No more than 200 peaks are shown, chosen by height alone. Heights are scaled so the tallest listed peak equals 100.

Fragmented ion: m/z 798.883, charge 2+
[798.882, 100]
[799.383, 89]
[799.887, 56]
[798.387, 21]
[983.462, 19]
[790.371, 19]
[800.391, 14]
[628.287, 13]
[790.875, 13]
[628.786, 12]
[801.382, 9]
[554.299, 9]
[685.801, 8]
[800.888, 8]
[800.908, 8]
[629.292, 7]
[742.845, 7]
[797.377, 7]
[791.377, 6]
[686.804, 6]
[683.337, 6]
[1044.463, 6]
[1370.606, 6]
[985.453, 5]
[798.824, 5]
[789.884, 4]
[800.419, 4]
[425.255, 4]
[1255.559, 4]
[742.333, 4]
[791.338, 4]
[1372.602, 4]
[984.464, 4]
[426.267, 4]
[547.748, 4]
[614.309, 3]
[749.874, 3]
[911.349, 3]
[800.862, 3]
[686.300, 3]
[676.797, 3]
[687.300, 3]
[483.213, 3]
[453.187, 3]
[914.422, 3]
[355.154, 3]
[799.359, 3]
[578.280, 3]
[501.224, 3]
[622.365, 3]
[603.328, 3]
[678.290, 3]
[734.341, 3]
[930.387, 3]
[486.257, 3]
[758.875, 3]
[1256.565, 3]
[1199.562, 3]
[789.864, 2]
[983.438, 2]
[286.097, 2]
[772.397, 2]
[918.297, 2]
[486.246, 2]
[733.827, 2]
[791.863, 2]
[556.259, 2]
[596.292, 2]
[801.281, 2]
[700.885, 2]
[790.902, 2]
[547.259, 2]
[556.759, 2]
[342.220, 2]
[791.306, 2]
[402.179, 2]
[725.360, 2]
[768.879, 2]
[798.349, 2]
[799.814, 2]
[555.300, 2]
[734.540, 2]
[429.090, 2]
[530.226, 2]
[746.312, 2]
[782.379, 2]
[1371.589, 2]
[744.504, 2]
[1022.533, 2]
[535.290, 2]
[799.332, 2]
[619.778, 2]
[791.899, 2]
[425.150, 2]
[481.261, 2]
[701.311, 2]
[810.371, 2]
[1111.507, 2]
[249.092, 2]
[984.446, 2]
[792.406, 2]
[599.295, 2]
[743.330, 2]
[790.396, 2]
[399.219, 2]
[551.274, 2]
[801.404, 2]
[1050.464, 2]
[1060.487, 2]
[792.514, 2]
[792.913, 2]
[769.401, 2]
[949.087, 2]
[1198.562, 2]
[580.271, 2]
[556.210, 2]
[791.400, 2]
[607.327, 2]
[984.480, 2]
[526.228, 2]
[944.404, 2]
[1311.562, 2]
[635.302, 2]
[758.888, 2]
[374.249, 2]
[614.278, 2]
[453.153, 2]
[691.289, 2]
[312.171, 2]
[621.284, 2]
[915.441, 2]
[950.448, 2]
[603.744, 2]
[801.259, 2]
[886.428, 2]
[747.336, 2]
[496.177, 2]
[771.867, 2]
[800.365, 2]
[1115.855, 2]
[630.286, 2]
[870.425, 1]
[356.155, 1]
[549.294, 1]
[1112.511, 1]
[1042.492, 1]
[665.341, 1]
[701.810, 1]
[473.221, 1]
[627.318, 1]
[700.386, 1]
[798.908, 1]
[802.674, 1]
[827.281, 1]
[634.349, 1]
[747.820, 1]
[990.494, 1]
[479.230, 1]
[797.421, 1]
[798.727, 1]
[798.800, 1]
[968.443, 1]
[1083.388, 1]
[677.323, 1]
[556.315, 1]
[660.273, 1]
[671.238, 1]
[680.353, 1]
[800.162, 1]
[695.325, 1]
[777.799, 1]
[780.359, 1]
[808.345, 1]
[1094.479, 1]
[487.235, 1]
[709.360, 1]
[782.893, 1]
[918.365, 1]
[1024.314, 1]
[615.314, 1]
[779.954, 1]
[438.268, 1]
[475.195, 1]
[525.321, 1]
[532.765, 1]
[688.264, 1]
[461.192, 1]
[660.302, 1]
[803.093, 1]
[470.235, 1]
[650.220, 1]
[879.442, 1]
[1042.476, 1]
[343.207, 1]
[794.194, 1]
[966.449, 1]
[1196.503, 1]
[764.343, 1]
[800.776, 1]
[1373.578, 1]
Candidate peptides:
1. LLDGSQWNEEHLR (0.99)
Molecular formula: C69H105N21O23
Theoretical neutral mass: 1595.7692 Da
Share of listed intensity explained: 36%
Neutral mass: 1595.751 Da
What each peak is:
m/z 425.255: y3+
m/z 554.299: y4+
m/z 683.337: y5+
m/z 983.462: y7+
m/z 1111.507: y8+
m/z 556.259: y8++
m/z 1198.562: y9+
m/z 1255.559: y10+
m/z 628.287: y10++
m/z 1370.606: y11+
m/z 685.801: y11++
m/z 742.333: y12++
m/z 399.219: b4+
m/z 486.257: b5+
m/z 614.309: b6+
m/z 914.422: b8+
m/z 665.341: y5-H2O+
m/z 780.359: y6-NH3+
m/z 966.449: y7-NH3+
m/z 1094.479: y8-NH3+
m/z 547.259: y8-H2O++
m/z 547.748: y8-NH3++
m/z 619.778: y10-NH3++
m/z 676.797: y11-H2O++
m/z 733.827: y12-NH3++
m/z 596.292: b6-H2O+
m/z 782.379: b7-H2O+
m/z 886.428: a8+
m/z 789.884: precursor-H2O++
m/z 790.371: precursor-NH3++
m/z 798.882: precursor++
m/z 555.300: y4+ M+1
m/z 556.759: y8++ M+1
m/z 615.314: b6+ M+1
m/z 628.786: y10++ M+1
m/z 629.292: y10++ M+2
m/z 686.300: y11++ M+1
m/z 790.875: precursor-NH3++ M+1
m/z 984.464: y7+ M+1
m/z 1112.511: y8+ M+1
m/z 1199.562: y9+ M+1
m/z 1256.565: y10+ M+1

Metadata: The sample: organism: Macaca fascicularis; material: sperm. enzyme=trypsin. Instrument for these spectra: timsTOF Pro.